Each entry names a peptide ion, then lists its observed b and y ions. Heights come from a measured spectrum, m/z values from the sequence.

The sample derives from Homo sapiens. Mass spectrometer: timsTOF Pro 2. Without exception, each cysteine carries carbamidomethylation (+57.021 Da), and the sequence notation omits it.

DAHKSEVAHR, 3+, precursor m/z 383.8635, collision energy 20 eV
312.178 = 61 y2, 334.654 = 54 b6²⁺
383.215 = 32 y3, 384.188 = 99 b7²⁺
452.225 = 5 b4, 482.260 = 100 y8²⁺
482.283 = 49 y4, 488.236 = 49 b9²⁺
517.778 = 43 y9²⁺, 611.326 = 39 y5
668.300 = 40 b6, 698.358 = 4 y6
826.453 = 52 y7

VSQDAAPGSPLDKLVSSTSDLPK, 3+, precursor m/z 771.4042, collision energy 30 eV
315.166 = 20 b3, 430.193 = 22 b4
501.230 = 41 b5, 572.267 = 83 b6
587.838 = 33 y11²⁺, 660.356 = 16 y6
669.320 = 8 b7, 690.362 = 33 b14²⁺
739.896 = 37 b15²⁺, 747.388 = 28 y7
750.419 = 29 y14²⁺, 783.412 = 23 b16²⁺
813.374 = 26 b9, 822.446 = 21 y16²⁺
834.420 = 17 y8, 870.973 = 100 y17²⁺
906.491 = 20 y18²⁺, 942.010 = 32 y19²⁺
999.523 = 11 y20²⁺, 1023.511 = 13 b11
1063.552 = 33 y21²⁺, 1107.068 = 25 y22²⁺
1138.537 = 8 b12

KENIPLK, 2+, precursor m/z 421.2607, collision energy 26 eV
260.197 = 66 y2, 357.250 = 100 y3
372.188 = 46 b3, 470.334 = 31 y4
485.272 = 59 b4, 582.325 = 35 b5
584.377 = 57 y5, 695.409 = 75 b6
713.419 = 69 y6

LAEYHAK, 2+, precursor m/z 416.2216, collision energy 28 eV
355.209 = 42 y3, 518.272 = 29 y4
647.315 = 44 y5, 685.330 = 41 b6
718.352 = 100 y6

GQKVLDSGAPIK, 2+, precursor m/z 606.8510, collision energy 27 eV
260.197 = 72 y2, 357.250 = 100 y3
428.287 = 52 y4, 526.335 = 72 b5
572.340 = 39 y6, 641.362 = 100 b6
687.367 = 51 y7, 800.451 = 53 y8
899.520 = 67 y9, 1066.589 = 57 b11